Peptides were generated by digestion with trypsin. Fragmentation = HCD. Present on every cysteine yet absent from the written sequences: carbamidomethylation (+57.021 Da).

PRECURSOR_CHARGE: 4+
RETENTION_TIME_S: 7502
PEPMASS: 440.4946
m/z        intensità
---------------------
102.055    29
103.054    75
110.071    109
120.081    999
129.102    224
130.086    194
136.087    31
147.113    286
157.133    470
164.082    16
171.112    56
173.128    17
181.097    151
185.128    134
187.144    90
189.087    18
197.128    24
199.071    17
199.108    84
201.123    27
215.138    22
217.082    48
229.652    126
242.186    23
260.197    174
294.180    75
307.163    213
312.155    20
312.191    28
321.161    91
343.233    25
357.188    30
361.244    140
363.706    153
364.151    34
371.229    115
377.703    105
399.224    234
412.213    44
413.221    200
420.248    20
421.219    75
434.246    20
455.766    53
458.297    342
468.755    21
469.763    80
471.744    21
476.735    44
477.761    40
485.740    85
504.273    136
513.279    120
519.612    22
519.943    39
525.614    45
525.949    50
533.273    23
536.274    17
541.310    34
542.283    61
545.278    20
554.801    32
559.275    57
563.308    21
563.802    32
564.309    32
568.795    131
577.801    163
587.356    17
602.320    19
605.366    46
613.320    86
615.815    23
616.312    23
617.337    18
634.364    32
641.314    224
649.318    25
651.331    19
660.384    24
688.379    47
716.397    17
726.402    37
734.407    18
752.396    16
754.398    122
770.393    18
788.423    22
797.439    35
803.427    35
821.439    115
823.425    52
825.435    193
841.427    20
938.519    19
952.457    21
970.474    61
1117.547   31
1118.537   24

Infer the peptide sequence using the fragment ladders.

The uncharged mass of the precursor at m/z 440.4946 (4+) is 1757.949 Da.

The y ions, taken from the C-terminus, build up from water plus a proton (19.018):
y1 147.113: +128.095 = K
y2 260.197: +113.084 = L/I
y3 361.244: +101.047 = T
y4 458.297: +97.053 = P
y5 605.366: +147.069 = F
y6 734.407: +129.041 = E
y7 821.439: +87.032 = S
MH+ minus the last y ion: 937.52 = residues not identified by this step

For the b series, read from the N-terminus and start from a proton (1.007):
b2 185.128: +184.121 = possibly A + L/I (order not shown)
b ion 541.310: +356.182 = residues not identified by this step
b ion 688.379: +147.069 = F
b ion 825.435: +137.056 = H
b ion 938.519: +113.084 = L/I

These steps get as far as [184.121 Da][356.182 Da]FHLSEFPTLK, leaving the gaps open. Leu and Ile weigh the same, so both are written L.

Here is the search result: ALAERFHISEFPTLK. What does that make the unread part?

Gap 184.121 -> AL (184.121)
Gap 356.182 -> AER (356.181)
Total: 1757.946 Da calculated, 1757.949 Da from the precursor.

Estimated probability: 99%
Labelled peaks:
- 102.055: imm(E)
- 110.071: imm(H)
- 120.081: imm(F)
- 129.102: y1-H2O
- 130.086: y1-NH3
- 147.113: y1
- 157.133: a2
- 171.112: internal PT-CO
- 173.128: internal IS-CO
- 181.097: internal PT-H2O
- 185.128: b2
- 187.144: internal TL-CO
- 189.087: internal SE-CO
- 197.128: internal TL-H2O
- 199.071: internal SE-H2O
- 199.108: internal PT
- 201.123: internal IS
- 215.138: internal TL
- 217.082: internal SE
- 229.652: y4 2+
- 242.186: y2-H2O
- 260.197: y2
- 294.180: y5-H2O 2+
- 312.191: internal PTL
- 343.233: y3-H2O
- 357.188: internal AER
- 361.244: y3
- 364.151: internal SEF
- 413.221: b7 2+
- 458.297: y4
- 469.763: b8 2+
- 504.273: b9-H2O 2+
- 513.279: b9 2+
- 525.614: y13 3+
- 525.949: y13 3+ M+1
- 541.310: b5
- 563.308: y14 3+
- 568.795: b10-H2O 2+
- 577.801: b10 2+
- 587.356: y5-H2O
- 605.366: y5
- 651.331: b11 2+
- 660.384: a6
- 688.379: b6
- 716.397: y6-H2O
- 734.407: y6
- 752.396: y12 2+
- 797.439: a7
- 803.427: y7-H2O
- 821.439: y7
- 825.435: b7
- 938.519: b8